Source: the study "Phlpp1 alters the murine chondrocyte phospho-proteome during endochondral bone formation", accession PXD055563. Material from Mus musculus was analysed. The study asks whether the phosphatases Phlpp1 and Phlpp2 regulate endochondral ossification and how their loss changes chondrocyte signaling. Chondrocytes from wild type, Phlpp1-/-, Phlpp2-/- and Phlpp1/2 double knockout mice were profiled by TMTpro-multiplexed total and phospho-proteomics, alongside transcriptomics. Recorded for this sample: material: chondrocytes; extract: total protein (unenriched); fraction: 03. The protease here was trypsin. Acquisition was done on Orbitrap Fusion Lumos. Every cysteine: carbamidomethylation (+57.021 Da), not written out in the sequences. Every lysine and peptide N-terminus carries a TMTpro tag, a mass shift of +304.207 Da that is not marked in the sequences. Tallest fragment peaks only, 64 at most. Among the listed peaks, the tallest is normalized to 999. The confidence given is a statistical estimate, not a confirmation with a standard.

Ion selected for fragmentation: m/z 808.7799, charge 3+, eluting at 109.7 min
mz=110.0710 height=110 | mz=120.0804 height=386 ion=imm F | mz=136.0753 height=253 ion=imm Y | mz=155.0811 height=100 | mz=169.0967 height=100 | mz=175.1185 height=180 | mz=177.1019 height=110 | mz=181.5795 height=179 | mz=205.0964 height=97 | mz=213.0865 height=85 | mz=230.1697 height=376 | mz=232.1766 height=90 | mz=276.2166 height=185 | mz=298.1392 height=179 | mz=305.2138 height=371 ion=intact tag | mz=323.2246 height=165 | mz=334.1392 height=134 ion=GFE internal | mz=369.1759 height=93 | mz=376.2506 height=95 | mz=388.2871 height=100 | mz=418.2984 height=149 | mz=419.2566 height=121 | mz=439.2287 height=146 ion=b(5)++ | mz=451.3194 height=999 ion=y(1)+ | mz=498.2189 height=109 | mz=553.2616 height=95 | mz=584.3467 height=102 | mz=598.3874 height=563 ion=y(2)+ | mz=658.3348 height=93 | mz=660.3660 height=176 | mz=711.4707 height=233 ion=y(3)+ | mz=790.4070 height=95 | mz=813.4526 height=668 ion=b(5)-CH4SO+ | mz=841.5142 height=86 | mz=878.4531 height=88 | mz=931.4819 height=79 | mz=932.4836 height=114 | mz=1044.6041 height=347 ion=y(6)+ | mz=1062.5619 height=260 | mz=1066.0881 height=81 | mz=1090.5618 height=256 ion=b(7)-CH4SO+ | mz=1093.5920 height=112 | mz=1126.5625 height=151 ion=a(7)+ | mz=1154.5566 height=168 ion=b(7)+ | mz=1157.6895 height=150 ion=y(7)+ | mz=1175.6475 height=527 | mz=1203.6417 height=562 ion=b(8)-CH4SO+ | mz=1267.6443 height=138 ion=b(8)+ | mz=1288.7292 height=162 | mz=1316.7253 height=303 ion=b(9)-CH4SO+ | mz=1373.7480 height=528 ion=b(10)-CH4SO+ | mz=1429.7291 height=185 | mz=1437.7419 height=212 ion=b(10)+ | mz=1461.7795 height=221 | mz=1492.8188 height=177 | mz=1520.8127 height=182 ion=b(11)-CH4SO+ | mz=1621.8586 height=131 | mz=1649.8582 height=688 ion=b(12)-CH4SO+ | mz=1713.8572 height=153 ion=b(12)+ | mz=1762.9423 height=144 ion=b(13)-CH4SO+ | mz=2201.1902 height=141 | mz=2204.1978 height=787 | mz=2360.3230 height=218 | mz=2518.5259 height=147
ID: M[Oxidation]GRPDNYIIGFELFK
ID confidence: 0.99
Alternatives: none
Modified residues: oxidation on M1
Chemical formula: C100[13C]14H176N22[15N]4O29S
Calculated mass: 2423.3168 Da
Precursor mass error: +0.4 ppm
Intensity explained: 54%
Bonds covered: 8 of 14
Protein match: Calpain-6 (Capn6, O35646)